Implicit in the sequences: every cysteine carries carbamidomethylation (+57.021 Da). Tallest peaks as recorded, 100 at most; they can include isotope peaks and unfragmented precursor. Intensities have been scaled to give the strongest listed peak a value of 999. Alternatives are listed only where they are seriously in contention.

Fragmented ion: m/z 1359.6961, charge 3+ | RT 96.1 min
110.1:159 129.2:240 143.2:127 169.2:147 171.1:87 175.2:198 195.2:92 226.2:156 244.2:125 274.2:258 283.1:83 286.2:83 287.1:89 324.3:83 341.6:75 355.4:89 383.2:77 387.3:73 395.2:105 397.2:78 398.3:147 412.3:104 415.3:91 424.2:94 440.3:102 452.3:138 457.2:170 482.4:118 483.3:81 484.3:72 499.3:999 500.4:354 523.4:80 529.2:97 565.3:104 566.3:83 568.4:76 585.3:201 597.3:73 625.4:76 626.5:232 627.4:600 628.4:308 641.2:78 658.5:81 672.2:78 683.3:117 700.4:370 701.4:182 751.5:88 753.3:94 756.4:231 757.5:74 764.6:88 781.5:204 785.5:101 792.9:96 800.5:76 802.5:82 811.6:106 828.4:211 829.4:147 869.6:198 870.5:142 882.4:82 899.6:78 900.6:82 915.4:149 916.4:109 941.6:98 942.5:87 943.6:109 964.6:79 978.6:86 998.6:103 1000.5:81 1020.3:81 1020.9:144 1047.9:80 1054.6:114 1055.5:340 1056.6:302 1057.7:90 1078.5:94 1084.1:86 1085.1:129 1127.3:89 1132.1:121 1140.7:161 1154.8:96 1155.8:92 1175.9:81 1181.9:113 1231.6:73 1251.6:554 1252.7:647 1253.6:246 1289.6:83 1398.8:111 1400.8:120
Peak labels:
ion	m/z
y(1)	175.2
y(2)	274.2
y(4)	499.3
y(5)	627.4
y(6)	756.4
y(7)	869.6
y(8)	998.6
y(9)	1055.5
y(10)	1154.8
y(11)	1251.6
y(11)++	626.5
y(12)	1398.8
y(16)++	899.6
y(21)++	1181.9
b(2)	171.1
b(3)	286.2
b(5)	457.2
b(6)	585.3
b(7)	700.4
b(8)	828.4
b(9)	915.4
b(10)	1078.5
b(13)++	751.5
b(20)++	1140.7
b(6)-NH3	568.4
b(7)-NH3	683.3
a(2)	143.2
y(18)++ or b(18)++	1020.3
b(19)++ or y(28)+++	1084.1
imm. H	110.1
y(4) isotope	500.4
y(5) isotope	628.4
b(7) isotope	701.4
y(6) isotope	757.5
y(7) isotope	870.5
b(9) isotope	916.4
Best hit: GLDGNKDQSYFLYTLGHEQIAQSLFPVGELEKPQVR
Confidence: very strong, 99%
PTMs: none; Formula: C184H282N48O57; Calculated monoisotopic mass: 4076.0643 Da; Intensity explained: 51%; Bonds covered: 22 of 35; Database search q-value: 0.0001; Observed mass: 4076.066 Da

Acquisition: Sample species: Salmonella phage SPN3US. The sample: material: cells; medium: M9CA medium with glucose. Enzyme used for proteolysis: trypsin. The measurements were made on Orbitrap Fusion Lumos. The fragment scans are low resolution (about ±0.5 m/z).